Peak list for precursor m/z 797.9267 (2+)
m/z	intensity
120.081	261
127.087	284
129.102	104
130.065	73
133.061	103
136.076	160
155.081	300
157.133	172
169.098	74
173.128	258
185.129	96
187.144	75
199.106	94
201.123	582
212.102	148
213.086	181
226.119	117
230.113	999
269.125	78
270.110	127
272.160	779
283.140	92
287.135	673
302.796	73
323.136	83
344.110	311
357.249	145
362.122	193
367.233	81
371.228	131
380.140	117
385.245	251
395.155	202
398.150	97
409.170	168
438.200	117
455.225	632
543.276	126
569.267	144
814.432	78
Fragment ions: 133.061 (y1); 230.113 (y2); 287.135 (y3); 455.225 (y5); 569.267 (y6); 201.123 (b2); 272.160 (b3); 385.245 (b4); 814.432 (b9); 212.102 (y2-H2O); 213.086 (y2-NH3); 269.125 (y3-H2O); 270.110 (y3-NH3); 438.200 (y5-NH3); 367.233 (b4-H2O); 173.128 (a2); 357.249 (a4); 127.087 (internal GP-CO); 155.081 (internal GP); 157.133 (internal LA-CO); 169.098 (internal PA); 185.129 (internal LA); 226.119 (internal PAG); 283.140 (internal NPA)
Best candidate: SLAIVGSDAIVNPAGPN (0.99)
Calculated mass: 1593.8362 Da | Matched intensity: 74% | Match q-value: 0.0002 | Protein match: Probable beta-glucosidase L (bglL, Q4WGT3) | Protein positions: 373-389 | Order not fixed by the main ion series: S1-L2, V5-A9, I10-V11, P13-A14

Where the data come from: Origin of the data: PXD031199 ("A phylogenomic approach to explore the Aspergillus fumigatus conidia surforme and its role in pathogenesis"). The sample: material: conidial surface peptides (trypsin shaving); medium: potato dextrose agar. For digestion, trypsin was used. Tandem mass spectra were obtained on Q Exactive HF.